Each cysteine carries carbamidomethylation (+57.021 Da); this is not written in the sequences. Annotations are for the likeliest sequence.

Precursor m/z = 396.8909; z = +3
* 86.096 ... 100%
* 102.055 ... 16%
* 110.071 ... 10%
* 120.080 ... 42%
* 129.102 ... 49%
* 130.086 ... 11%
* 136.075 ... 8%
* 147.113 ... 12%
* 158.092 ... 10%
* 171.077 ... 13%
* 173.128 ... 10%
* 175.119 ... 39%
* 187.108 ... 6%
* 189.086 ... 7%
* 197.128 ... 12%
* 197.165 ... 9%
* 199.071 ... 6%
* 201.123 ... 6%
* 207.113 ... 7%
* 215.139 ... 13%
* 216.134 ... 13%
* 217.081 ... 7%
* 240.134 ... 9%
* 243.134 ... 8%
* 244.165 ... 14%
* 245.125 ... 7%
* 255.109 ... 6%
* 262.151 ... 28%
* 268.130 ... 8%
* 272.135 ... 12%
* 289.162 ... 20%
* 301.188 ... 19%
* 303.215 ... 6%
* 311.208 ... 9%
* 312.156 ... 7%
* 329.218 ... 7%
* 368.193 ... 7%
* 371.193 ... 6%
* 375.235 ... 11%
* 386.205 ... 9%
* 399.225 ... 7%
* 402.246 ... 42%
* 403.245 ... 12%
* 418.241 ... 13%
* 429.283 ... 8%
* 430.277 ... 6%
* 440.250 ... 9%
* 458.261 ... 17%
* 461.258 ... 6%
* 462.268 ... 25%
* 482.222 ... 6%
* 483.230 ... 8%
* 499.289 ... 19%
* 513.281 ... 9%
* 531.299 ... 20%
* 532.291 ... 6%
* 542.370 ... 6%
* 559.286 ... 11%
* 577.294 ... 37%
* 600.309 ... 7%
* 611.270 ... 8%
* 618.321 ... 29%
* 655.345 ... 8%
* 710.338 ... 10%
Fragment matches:
- imm(L/I), 86.096
- imm(E), 102.055
- b2-H2O++, 120.080
- y1-NH3, 158.092
- y1, 175.119
- b2-NH3, 240.134
- y2-NH3, 245.125
- y2, 262.151
- b3-H2O, 368.193
- QEL internal, 371.193
- y3, 375.235
- b3, 386.205
- y4, 462.268
- b4, 499.289
- y5-H2O, 559.286
- y5, 577.294
Peptide: KQELIDSISR 0.99
Elemental formula: C50H89N15O18
Theoretical neutral mass: 1187.6510 Da
Error: -0.1 ppm
Bonds covered: 7 of 9
Protein match: Protein Shroom2 (Shroom2, A2ALU4)
Protein positions: 1302-1311
Neutral mass: 1187.651 Da

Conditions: Source species: Mus musculus. Recorded for this sample: material: keratinocytes; genotype: Cre-inducible TurboID-MAP3K1 transgenic. Cleaved with trypsin. Which instrument and fragmentation? Orbitrap Eclipse and HCD.